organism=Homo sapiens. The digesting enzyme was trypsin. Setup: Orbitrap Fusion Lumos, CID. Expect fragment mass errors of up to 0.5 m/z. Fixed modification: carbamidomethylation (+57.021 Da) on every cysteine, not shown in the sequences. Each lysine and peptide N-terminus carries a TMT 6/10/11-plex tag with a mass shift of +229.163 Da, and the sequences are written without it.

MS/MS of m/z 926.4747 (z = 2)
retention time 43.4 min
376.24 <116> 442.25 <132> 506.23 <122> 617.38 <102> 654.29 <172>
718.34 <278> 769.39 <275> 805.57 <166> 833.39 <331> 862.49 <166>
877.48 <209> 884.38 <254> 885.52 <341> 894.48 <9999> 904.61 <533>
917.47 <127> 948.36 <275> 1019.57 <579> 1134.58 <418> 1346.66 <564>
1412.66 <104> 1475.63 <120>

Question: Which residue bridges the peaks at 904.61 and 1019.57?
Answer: The gap comes to 114.96. The residue that fits is aspartate (D), residue mass 115.03.

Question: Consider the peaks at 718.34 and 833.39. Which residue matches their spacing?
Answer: The interval measures 115.05 and matches aspartate (D), residue mass 115.03.

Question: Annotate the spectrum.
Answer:
376.24 y1 +K
617.38 y3 +LQ
805.57 y5 +ST
904.61 y6 +V
1019.57 y7 +D
1346.66 y10 +PDD
506.23 b2 +M(+15.99)E
718.34 b4 +PD
833.39 b5 +D
948.36 b6 +D

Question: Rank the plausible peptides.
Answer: M(+15.99)EPDDDVSTLQK, 99%

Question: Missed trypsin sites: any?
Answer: No missed sites.

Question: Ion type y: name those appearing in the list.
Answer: y1, y3, y5, y6, y7 and y10.